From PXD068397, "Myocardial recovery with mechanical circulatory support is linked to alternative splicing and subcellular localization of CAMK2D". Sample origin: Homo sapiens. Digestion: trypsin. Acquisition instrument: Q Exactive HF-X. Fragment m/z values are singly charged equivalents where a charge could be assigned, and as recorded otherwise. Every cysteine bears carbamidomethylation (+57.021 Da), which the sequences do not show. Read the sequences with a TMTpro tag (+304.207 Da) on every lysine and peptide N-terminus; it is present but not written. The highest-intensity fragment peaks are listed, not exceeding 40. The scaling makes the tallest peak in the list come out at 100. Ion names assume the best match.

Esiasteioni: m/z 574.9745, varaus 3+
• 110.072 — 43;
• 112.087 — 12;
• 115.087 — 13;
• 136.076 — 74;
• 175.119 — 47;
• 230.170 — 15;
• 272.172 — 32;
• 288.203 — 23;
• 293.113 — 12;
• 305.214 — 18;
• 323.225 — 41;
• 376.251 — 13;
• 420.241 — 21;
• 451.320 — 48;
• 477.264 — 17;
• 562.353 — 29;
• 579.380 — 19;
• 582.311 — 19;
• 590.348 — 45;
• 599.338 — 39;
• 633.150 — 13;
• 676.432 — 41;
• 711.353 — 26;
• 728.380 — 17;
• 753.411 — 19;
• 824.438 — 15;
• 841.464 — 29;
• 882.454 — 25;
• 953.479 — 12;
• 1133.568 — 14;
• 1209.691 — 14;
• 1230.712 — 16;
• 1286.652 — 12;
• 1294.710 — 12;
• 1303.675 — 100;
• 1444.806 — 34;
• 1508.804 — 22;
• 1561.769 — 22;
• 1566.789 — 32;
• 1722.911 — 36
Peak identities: immonium R-17 112.087; immonium Y 136.076; y1 175.119; y2 272.172; internal YE 293.113; tag ion 305.214; b1 420.241; b2 477.264; a3 562.353; y5-17 582.311; b3 590.348; y5 599.338; y6-17 711.353; y6 728.380; b4 753.411; y7-17 824.438; y7 841.464; b5 882.454; y8-17 953.479; y9 1133.568; y11-17 1286.652; y11 1303.675; precursor 1722.911
Matches:
1) N[+0.9840]GLYEIENGRPR	99%
Calculated mass: 1721.9021 Da | Backbone bonds with an ion: 9 of 11 | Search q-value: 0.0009 | Species: Homo sapiens | Observed mass: 1721.902 Da | Residues whose order the peaks leave open: N8-R10